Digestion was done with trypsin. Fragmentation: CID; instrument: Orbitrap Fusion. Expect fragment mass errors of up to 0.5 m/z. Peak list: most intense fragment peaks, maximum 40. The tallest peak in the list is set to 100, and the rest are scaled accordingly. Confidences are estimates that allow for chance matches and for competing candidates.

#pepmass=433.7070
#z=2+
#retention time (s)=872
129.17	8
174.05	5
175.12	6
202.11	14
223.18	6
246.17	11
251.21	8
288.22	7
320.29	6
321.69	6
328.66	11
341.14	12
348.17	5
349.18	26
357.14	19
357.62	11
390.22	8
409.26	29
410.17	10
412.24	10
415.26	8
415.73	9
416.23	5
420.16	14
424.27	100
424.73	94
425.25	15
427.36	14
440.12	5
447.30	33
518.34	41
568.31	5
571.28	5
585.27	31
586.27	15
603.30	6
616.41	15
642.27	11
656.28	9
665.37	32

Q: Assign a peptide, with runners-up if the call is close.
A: NSFAGGASR, probability 99%

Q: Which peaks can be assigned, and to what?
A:
  174.05 a2
  175.12 y1
  202.11 b2
  349.18 b3
  390.22 y4
  420.16 b4
  424.27 p-H2O++
  447.30 y5
  518.34 y6
  665.37 y7

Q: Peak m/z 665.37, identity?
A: m/z 665.37 is labelled y7, which refers to the last 7 residues (FAGGASR), charge 1+.

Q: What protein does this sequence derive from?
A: Cyclic nucleotide-binding domain-containing protein (AB1Y20_019843, A0AB34JVM0), residues 141 to 149.

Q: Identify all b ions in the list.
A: b2, b3 and b4.